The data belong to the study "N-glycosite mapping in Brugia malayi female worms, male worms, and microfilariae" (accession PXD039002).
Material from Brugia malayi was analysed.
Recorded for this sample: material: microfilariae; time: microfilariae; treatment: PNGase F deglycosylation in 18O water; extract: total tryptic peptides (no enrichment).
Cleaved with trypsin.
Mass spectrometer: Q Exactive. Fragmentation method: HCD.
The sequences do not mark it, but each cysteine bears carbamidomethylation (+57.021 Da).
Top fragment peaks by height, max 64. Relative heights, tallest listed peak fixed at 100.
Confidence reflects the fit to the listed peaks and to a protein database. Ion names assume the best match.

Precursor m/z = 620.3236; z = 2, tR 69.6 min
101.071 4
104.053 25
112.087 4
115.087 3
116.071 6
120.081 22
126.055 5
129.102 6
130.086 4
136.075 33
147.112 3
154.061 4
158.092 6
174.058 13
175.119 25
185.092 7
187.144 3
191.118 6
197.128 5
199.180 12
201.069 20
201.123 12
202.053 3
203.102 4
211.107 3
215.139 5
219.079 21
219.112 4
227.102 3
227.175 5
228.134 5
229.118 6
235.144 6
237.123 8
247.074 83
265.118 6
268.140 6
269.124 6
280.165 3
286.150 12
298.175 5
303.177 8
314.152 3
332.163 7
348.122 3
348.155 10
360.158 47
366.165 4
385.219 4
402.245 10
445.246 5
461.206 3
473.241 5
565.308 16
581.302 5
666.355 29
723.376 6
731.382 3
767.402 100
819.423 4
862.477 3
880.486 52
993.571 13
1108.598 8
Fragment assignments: {"y6": 767.402, "b2": 247.074, "y7": 880.486, "b3": 360.158, "imm(Y)": 136.075, "y5": 666.355, "imm(M)": 104.053, "y1": 175.119, "a2": 219.079, "y4": 565.308, "y8": 993.571, "II-CO internal": 199.180, "y2-NH3": 286.150, "DI-CO internal": 201.123, "y3": 402.245, "TTY-H2O internal": 348.155, "y9": 1108.598, "TY-CO internal": 237.123, "y2": 303.177, "TT-H2O internal": 185.092, "a3": 332.163, "TY internal": 265.118, "DI internal": 229.118, "y1-NH3": 158.092, "II internal": 227.175, "a4": 445.246, "VQ internal": 228.134, "IT internal": 215.139, "b4": 473.241, "IT-H2O internal": 197.128, "imm(Q)": 101.071, "TTY internal": 366.165, "imm(R-NH3)": 112.087, "y3-NH3": 385.219, "TT internal": 203.102, "IT-CO internal": 187.144, "y7-H2O": 862.477}
Proposed peptide: MDIITTYVQR
How sure: 99%
Mods: none
Explained intensity: 80%
Bond coverage: 9 of 9
Source protein: Bm12868 (Bm12868, A0A0K0IW34)
Precursor neutral mass: 1238.633 Da